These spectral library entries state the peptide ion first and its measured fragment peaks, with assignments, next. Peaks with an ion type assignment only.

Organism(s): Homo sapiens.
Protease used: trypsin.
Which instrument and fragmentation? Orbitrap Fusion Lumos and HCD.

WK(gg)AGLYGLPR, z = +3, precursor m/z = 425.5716
[129.065 15] "AG internal"; [136.075 771] "Y immonium"; [143.117 65] "GL-CO internal"; [158.092 19] "y1-NH3"; [159.091 132] "W immonium";
[171.112 30] "GL internal"; [175.118 155] "y1"; [221.092 33] "YG internal"; [242.148 17] "AGL internal"; [255.144 257] "y2-NH3";
[272.171 359] "y2"; [303.174 79] "y5++"; [368.230 27] "y3-NH3"; [371.205 21] "K(gg)AG internal"; [385.256 81] "y3";
[429.225 39] "b2"; [442.277 1000] "y4"; [484.289 64] "K(gg)AGL internal"; [540.257 28] "b4-NH3"; [557.289 19] "b4";
[588.308 23] "y5-NH3"; [605.340 419] "y5"; [642.374 46] "a5"; [653.341 69] "b5-NH3"; [670.366 136] "b5";
[890.443 23] "b7"
Estimated probability: 0.99

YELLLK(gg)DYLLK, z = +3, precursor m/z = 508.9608
[129.102 113] "y1-H2O"; [130.086 189] "y1-NH3"; [136.075 1000] "Y immonium"; [147.112 361] "y1"; [260.196 237] "y2";
[265.119 562] "a2"; [293.113 573] "b2"; [373.281 191] "y3"; [406.198 223] "b3"; [651.369 391] "y5";
[893.516 236] "y6"; [1006.592 336] "y7"
Estimated probability: 0.99

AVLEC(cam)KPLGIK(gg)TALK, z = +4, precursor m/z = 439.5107
[143.117 1000] "a2"; [145.096 18] "TA-CO internal"; [147.112 179] "y1"; [171.112 301] "b2"; [173.092 40] "TA internal";
[183.149 409] "PL-CO internal"; [185.165 76] "VL-CO internal"; [211.144 626] "PL internal"; [213.159 40] "VL internal"; [215.139 417] "LE-CO internal";
[243.134 188] "LE internal"; [260.197 136] "y2"; [289.133 235] "C(cam)K internal"; [290.081 71] "EC(cam) internal"; [331.234 90] "y3";
[394.254 37] "y6++"; [403.165 51] "LEC(cam) internal"; [415.227 31] "K(gg)TA internal"; [432.282 223] "y4"; [527.835 80] "y9++";
[591.882 68] "y10++"; [671.898 149] "y11++"; [674.421 267] "y5"; [727.418 135] "y12-H2O++"; [727.916 159] "y12-H2O++ M+1";
[736.425 155] "y12++"; [780.407 50] "b7-H2O"; [787.508 65] "y6"; [792.970 30] "y13++"; [793.473 34] "y13++ M+1";
[798.422 76] "b7"; [844.526 223] "y7"; [911.500 42] "b8"; [957.609 72] "y8"; [1054.662 699] "y9"
Estimated probability: 0.99

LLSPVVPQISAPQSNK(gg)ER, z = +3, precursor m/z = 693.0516
[169.133 80] "PV-CO internal"; [175.119 89] "y1"; [185.092 56] "SP internal"; [197.128 178] "PV internal"; [199.180 511] "a2";
[226.118 289] "PQ internal"; [227.175 337] "b2"; [284.160 326] "SPV internal"; [296.197 151] "b3-H2O"; [314.207 112] "b3";
[339.203 215] "PQI internal"; [383.228 206] "SPVV internal"; [486.749 570] "y7++"; [497.269 120] "PQISA internal"; [609.396 111] "b6";
[734.881 979] "y12++"; [747.372 202] "y5"; [784.411 181] "y13++"; [784.918 191] "y13++ M+1"; [875.431 85] "y6";
[882.472 201] "y15++"; [925.984 100] "y16++"; [926.487 133] "y16++ M+1"; [972.489 1000] "y7"; [1043.523 189] "y8";
[1130.553 534] "y9"; [1243.638 228] "y10"; [1468.752 719] "y12"
Estimated probability: 0.99

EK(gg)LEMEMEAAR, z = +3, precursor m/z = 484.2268
[158.092 77] "y1-NH3"; [175.119 292] "y1"; [201.088 37] "EA internal"; [214.616 22] "y4-H2O++"; [215.138 45] "LE-CO internal";
[229.128 62] "y2-NH3"; [233.095 89] "EM-CO internal"; [243.080 47] "EM-H2O internal"; [243.133 61] "LE internal"; [246.156 169] "y2";
[261.090 154] "EM internal"; [289.143 57] "y5++"; [300.165 59] "y3-NH3"; [317.193 685] "y3"; [332.126 32] "MEA internal";
[354.177 167] "b2-H2O"; [372.187 113] "b2"; [390.132 28] "EME internal"; [428.225 147] "y4-H2O"; [446.235 1000] "y4";
[467.261 129] "b3-H2O"; [503.220 28] "b7++"; [560.253 26] "y5-NH3"; [577.275 962] "y5"; [596.302 219] "b4-H2O";
[614.314 112] "b4"; [616.315 27] "K(gg)LEM internal"; [688.307 258] "y6-H2O"; [706.317 313] "y6"; [727.343 120] "b5-H2O";
[745.350 147] "b5"; [837.357 94] "y7"; [856.381 119] "b6-H2O"; [874.392 133] "b6"
Estimated probability: 0.99